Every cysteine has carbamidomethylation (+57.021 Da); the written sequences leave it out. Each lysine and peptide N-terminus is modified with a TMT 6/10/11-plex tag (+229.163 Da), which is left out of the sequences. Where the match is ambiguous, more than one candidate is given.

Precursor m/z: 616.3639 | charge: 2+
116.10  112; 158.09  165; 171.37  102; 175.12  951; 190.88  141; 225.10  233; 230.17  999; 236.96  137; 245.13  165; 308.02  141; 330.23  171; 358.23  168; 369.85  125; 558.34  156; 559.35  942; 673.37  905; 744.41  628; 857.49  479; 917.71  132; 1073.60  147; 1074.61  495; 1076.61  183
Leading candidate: QSLDALLSR (prob. 99%)
PTMs: only the fixed ones | Calculated monoisotopic mass: 1230.7135 Da | Mass error: -0.2 ppm | Bonds covered: 6 of 8 | Protein: Receptor-interacting serine/threonine-protein kinase 2 (RIPK2, O43353) | Position in protein: 458-466 | Organism: Homo sapiens | Order not fixed by the main ion series: S2-L3, L7-S8
Peak assignments:
116.10  112 ?; 158.09  165 y1-17; 171.37  102 ?; 175.12  951 y1; 190.88  141 ?; 225.10  233 ?; 230.17  999 whole tag; 236.96  137 ?; 245.13  165 y2-17; 308.02  141 ?; 330.23  171 a1; 358.23  168 b1; 369.85  125 ?; 558.34  156 b3; 559.35  942 y5; 673.37  905 b4; 744.41  628 b5; 857.49  479 b6; 917.71  132 ?; 1073.60  147 ?; 1074.61  495 ?; 1076.61  183 ?

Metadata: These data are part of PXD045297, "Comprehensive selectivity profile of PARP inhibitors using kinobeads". Biological source: Homo sapiens. Digestion was done with trypsin.